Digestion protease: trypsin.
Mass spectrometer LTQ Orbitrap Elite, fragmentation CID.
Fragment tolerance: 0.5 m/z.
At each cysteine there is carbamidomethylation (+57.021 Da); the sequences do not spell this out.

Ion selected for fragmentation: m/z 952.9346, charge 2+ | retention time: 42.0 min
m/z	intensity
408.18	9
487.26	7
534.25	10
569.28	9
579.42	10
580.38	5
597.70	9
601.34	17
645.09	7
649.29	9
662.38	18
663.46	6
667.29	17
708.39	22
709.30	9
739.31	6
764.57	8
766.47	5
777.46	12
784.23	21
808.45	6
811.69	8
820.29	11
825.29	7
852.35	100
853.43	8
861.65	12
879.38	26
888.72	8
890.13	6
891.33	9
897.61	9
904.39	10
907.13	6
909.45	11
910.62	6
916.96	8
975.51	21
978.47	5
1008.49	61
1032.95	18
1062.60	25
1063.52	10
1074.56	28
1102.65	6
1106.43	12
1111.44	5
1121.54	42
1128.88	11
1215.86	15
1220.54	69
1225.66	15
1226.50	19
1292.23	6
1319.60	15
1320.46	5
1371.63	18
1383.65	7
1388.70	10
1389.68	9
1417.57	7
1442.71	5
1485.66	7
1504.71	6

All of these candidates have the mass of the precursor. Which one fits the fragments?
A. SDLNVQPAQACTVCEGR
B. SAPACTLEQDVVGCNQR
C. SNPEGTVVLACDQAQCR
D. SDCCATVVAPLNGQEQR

Candidate C, SNPEGTVVLACDQAQCR. In terms of matched b and y ions, the counts are 3 for A, 3 for B, 15 for C and 3 for D.

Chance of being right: 0.99
Marked peaks:
  534.25 y4
  569.28 b6-NH3
  662.38 y5
  663.46 y5 isotope
  667.29 b7-H2O
  739.31 y13++
  766.47 b8-H2O
  777.46 y6
  784.23 b8
  852.35 y15++
  879.38 b9-H2O
  897.61 b9
  909.45 y16++
  1008.49 y8
  1111.44 b11-NH3
  1121.54 y9
  1220.54 y10
  1225.66 b12-H2O
  1226.50 b12-NH3
  1319.60 y11
  1320.46 y11 isotope
  1371.63 b13
  1442.71 b14